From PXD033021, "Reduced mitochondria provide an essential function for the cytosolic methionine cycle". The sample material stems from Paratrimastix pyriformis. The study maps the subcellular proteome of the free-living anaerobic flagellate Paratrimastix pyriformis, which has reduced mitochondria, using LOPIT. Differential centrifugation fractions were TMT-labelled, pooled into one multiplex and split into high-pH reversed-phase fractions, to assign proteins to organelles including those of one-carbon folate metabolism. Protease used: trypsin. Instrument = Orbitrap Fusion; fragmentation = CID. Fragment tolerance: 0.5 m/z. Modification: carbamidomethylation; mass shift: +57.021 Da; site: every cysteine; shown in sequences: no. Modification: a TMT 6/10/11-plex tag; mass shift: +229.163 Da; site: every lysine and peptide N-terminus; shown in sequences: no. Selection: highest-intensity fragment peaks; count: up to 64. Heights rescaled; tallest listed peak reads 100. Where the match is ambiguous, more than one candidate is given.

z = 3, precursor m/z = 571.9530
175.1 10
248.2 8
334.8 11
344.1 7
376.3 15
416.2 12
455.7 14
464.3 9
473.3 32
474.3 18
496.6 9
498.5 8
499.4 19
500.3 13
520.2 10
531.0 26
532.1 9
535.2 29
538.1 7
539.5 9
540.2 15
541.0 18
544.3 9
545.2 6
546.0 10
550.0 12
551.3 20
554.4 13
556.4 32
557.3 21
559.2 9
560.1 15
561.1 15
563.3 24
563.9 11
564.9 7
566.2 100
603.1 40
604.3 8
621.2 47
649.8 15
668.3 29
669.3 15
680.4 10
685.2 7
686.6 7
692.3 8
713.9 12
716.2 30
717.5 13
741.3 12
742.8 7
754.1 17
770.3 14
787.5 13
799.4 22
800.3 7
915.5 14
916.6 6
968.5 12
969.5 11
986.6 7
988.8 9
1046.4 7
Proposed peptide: DEEIAQMHDQIR (firm, 99%)
Formula: C68[13C]4H117N20[15N]O25S
Calculated monoisotopic mass: 1712.8355 Da
Mass error: +1.0 ppm
Matched intensity: 49%
Backbone bonds with an ion: 11 of 11
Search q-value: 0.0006
Protein match: Cilia- and flagella-associated protein 57 (PAPYR_4315, A0ABQ8UQG6)
Position in protein: 299-310
Fragment ions: p-H2O(3+) at 566.2, y10(2+) at 621.2, b3 at 603.1, y9(2+) at 556.4, b4 at 716.2, y5 at 668.3, y4 at 531.0, y6 at 799.4, y5 isotope at 669.3, b9(2+) at 649.8, b6 at 915.5, b11(2+) at 770.3, b5 at 787.5, y3 at 416.2, b10(2+) at 713.9, y5(2+) at 334.8, y1 at 175.1, y4 isotope at 532.1, y7(2+) at 464.3, b3 isotope at 604.3, y6 isotope at 800.3, b7 at 1046.4, y11(2+) at 685.2, b6 isotope at 916.6